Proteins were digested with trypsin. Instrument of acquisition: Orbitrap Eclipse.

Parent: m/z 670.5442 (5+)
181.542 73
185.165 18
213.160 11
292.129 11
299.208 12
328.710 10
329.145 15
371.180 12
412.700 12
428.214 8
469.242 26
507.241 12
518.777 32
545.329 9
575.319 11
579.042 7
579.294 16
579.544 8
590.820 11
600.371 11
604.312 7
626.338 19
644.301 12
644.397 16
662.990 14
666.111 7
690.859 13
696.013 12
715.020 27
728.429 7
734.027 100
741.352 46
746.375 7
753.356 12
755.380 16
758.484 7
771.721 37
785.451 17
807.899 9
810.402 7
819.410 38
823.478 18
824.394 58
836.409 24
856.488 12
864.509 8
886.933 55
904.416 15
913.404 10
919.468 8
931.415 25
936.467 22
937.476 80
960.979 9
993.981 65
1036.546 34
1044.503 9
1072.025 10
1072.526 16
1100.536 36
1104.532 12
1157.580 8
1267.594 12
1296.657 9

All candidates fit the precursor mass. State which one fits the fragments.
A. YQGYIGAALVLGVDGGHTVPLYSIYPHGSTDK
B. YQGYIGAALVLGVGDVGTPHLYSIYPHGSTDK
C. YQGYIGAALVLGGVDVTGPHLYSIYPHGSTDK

C, i.e. YQGYIGAALVLGGVDVTGPHLYSIYPHGSTDK. Totals of matched b and y ions: 18 for A, 22 for B and 24 for C.

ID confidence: 0.99
Fragment annotation: y21+++ = 734.03 | b9 = 937.48 | y18++ = 993.98 | b8 = 824.39 | y16++ = 886.93 | y7 = 741.35 | y22+++ = 771.72 | y21++ = 1100.54 | b10 = 1036.55 | y20+++ = 715.02 | y15++ = 836.41 | y17++ = 936.47 | internal LV-CO = 185.17 | y20++ 13C = 1072.53 | y8 = 904.42 | internal GGVD = 329.15 | y18+++ = 662.99 | y10 = 1104.53 | y5 = 507.24 | y6 = 644.30 | y7++ = 371.18 | b7 = 753.36 | y19+++ = 696.01 | y11 = 1267.59 | b2 = 292.13 | internal LV = 213.16 | y20++ = 1072.03 | y14++ = 807.90 | b9-H2O = 919.47